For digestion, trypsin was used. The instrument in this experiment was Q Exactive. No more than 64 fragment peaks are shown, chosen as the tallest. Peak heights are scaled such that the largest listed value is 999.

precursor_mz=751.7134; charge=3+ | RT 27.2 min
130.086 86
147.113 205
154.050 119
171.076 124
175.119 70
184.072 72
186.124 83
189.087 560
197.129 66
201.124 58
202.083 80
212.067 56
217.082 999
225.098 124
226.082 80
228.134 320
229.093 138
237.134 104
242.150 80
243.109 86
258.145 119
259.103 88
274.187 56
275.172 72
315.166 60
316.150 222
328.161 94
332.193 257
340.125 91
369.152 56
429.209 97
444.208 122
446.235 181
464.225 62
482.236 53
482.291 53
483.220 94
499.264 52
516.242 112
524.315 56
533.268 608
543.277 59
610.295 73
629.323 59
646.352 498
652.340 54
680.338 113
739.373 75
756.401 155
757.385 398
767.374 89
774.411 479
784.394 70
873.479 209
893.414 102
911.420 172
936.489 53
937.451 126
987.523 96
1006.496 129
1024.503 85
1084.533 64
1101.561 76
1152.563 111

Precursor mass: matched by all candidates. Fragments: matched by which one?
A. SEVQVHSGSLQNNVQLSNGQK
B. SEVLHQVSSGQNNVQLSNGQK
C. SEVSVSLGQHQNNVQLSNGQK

A, sequence SEVQVHSGSLQNNVQLSNGQK. Tally of matched b and y ions: 19 for A, 14 for B and 14 for C.

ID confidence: very strong
Marked peaks: y1 at 147.11, y2 at 275.17, y3 at 332.19, y4 at 446.24, y5 at 533.27, y6 at 646.35, y7 at 774.41, y8 at 873.48, y9 at 987.52, y10 at 1101.56, b2 at 217.08, b3 at 316.15, b4 at 444.21, b5 at 543.28, b6 at 680.34, b7 at 767.37, b9 at 911.42, b10 at 1024.50, b11 at 1152.56, y1-NH3 at 130.09, y2-NH3 at 258.15, y3-NH3 at 315.17, y4-NH3 at 429.21, y5-NH3 at 516.24, y6-NH3 at 629.32, y7-H2O at 756.40, y7-NH3 at 757.39, y10-NH3 at 1084.53, b9-H2O at 893.41, b10-H2O at 1006.50, a2 at 189.09, a6 at 652.34, a7 at 739.37, int(SN-H2O) at 184.07, int(SL) at 201.12, int(SN) at 202.08, int(HS) at 225.10, int(VQ) at 228.13, int(NN) at 229.09, int(VH) at 237.13, int(LQ) at 242.15, int(QN) at 243.11, int(SNG) at 259.10, int(NNV) at 328.16, int(HSGS) at 369.15